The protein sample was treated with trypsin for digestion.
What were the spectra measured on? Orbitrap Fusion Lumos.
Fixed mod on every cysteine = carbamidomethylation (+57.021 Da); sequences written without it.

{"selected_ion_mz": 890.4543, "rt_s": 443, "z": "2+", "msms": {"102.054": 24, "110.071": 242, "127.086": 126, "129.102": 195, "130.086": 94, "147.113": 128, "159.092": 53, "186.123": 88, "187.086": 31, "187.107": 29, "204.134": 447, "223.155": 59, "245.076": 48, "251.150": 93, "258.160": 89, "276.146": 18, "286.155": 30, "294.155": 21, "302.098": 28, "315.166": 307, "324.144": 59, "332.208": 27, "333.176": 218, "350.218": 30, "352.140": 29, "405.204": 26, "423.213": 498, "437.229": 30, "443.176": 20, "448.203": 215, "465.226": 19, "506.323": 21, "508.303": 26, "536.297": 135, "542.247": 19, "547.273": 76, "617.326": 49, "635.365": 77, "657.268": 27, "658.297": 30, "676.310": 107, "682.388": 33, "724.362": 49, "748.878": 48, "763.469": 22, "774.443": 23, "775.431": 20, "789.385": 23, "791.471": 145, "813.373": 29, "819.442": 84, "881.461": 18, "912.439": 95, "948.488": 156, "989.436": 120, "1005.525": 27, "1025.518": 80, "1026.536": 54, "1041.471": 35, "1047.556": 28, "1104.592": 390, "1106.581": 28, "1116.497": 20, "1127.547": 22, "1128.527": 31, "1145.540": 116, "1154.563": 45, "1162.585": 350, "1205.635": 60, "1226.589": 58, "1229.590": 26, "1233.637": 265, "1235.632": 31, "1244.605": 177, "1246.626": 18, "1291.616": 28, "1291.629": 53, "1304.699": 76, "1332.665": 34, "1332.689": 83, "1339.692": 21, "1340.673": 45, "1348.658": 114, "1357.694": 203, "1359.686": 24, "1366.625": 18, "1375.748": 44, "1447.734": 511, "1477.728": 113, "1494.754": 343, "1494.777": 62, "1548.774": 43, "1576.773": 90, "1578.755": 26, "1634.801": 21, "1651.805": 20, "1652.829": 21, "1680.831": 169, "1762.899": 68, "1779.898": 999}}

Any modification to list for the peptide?
None to report.

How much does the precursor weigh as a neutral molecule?
It is 1778.894 Da, since (m/z − 1.00728) × 2 gives that value.

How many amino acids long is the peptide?
The peptide has 15 residues.

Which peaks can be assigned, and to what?
147.113 = y1 | 204.134 = y2 | 333.176 = y3 | 448.203 = y4 | 547.273 = y5 | 676.310 = y6 | 989.436 = y9 | 1145.540 = y10 | 1244.605 = y11 | 1357.694 = y12 | 1494.754 = y13 | 1680.831 = y14 | 286.155 = b2 | 423.213 = b3 | 536.297 = b4 | 635.365 = b5 | 791.471 = b6 | 1104.592 = b9 | 1233.637 = b10 | 617.326 = b10²⁺ | 1447.734 = b12 | 724.362 = b12²⁺ | 1576.773 = b13 | 129.102 = y1-H2O | 130.086 = y1-NH3 | 186.123 = y2-H2O | 187.107 = y2-NH3 | 315.166 = y3-H2O | 658.297 = y6-H2O | 1226.589 = y11-H2O | 1339.692 = y12-H2O | 1340.673 = y12-NH3 | 1477.728 = y13-NH3 | 405.204 = b3-H2O | 774.443 = b6-NH3 | 258.160 = a2 | 508.303 = a4 | 763.469 = a6 | 1205.635 = a10 | 1548.774 = a13 | 1779.898 = parent | 223.155 = internal HL-CO | 245.076 = internal DE | 251.150 = internal HL | 302.098 = internal DEG | 324.144 = internal WH | 350.218 = internal HLV | 437.229 = internal WHL | 443.176 = internal PTDE | 506.323 = internal HLVR | 542.247 = internal PTDEV | 657.268 = internal PTDEVD | 102.054 = immonium E | 110.071 = immonium H | 159.092 = immonium W

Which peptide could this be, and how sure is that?
VWHLVRPTDEVDEGK, probability 99%

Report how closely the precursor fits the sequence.
The error is -0.6 ppm relative to the theoretical m/z of 890.4549.

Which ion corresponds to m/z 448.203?
mz=448.203; ion=y4; description=the last 4 residues (DEGK), charge 1+

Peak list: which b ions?
b2, b3, b4, b5, b6, b9, b10, b12 and b13.